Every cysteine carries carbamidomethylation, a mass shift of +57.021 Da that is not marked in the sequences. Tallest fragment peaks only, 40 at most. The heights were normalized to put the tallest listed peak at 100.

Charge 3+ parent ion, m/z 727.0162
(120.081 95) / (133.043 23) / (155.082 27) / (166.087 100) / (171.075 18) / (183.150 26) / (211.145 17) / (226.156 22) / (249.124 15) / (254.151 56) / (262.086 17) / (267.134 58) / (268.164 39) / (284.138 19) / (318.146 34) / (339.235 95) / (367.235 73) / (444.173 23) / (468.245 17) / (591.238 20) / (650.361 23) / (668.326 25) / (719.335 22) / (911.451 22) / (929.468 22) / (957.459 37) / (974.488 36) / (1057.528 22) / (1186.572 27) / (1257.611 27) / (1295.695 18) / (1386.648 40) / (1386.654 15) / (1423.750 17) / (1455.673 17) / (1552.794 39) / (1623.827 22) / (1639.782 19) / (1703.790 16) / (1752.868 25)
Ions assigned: 166.087 (y1), 120.081 (imm(F)), 367.235 (b4), 267.134 (y2), 254.151 (internal PGV), 1552.794 (b13), 268.164 (b3), 957.459 (b8), 155.082 (internal PG), 183.150 (a2), 668.326 (internal PLQEAE), 1752.868 (b15), 650.361 (b6), 133.043 (imm(C(cam))), 1623.827 (b14), 226.156 (internal KP), 929.468 (a8), 719.335 (internal PWCFK), 591.238 (internal PWCF), 284.138 (internal PW), 1295.695 (b11), 1423.750 (b12), 211.145 (b2), 468.245 (internal PLQE), 262.086 (internal CT), 249.124 (y2-H2O)
Candidate: IPGVPWCFKPLQEAECTF - firm
Calculated monoisotopic mass: 2178.0278 Da; Precursor mass error: -0.5 ppm; From protein: Trefoil factor 3 (TFF3, Q07654); Species: Homo sapiens; Observed mass: 2178.027 Da; Residues whose order the peaks leave open: I1-P2, P5-W6, C7-F8, K9-L11

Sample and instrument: The study's record names Homo sapiens and Trypanosoma cruzi cruzi. Protein cleavage by trypsin. Analysis was carried out on TripleTOF 6600.